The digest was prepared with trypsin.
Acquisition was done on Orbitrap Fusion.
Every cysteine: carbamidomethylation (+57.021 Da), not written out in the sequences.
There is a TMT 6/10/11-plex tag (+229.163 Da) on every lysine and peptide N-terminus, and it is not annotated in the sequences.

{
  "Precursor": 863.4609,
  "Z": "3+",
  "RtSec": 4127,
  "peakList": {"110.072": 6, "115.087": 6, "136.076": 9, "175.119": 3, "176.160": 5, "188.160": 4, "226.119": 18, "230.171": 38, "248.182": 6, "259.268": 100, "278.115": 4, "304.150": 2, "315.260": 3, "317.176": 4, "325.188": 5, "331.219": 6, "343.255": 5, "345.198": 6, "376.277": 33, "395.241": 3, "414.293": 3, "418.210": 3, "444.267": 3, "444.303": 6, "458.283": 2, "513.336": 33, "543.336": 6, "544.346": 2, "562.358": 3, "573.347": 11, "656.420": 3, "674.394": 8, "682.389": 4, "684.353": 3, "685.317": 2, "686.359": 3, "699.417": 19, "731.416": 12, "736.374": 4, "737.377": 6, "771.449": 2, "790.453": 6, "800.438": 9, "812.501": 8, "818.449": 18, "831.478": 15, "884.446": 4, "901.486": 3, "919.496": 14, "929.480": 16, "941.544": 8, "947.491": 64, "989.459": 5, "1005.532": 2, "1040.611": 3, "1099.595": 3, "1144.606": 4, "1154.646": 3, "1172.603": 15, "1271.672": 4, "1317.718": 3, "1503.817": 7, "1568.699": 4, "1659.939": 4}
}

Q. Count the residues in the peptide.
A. The peptide is 18 residues long.

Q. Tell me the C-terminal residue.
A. It is lysine (K).

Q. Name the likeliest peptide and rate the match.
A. TIETGSEPQVYNVEIWHK, 99%

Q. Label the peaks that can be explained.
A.
110.072  imm H
136.076  imm Y
226.119  internal PQ
230.171  whole tag
278.115  internal YN
325.188  internal PQV
331.219  b1
376.277  y1
444.303  b2
513.336  y2
573.347  b3
674.394  b4
682.389  y3-NH3
699.417  y3
731.416  b5
790.453  a6
800.438  b6-H2O
812.501  y4
818.449  b6
919.496  a7
941.544  y5
947.491  b7
1040.611  y6
1144.606  a9
1154.646  y7
1172.603  b9
1271.672  b10
1317.718  y8

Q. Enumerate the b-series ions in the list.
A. b1, b2, b3, b4, b5, b6, b7, b9 and b10.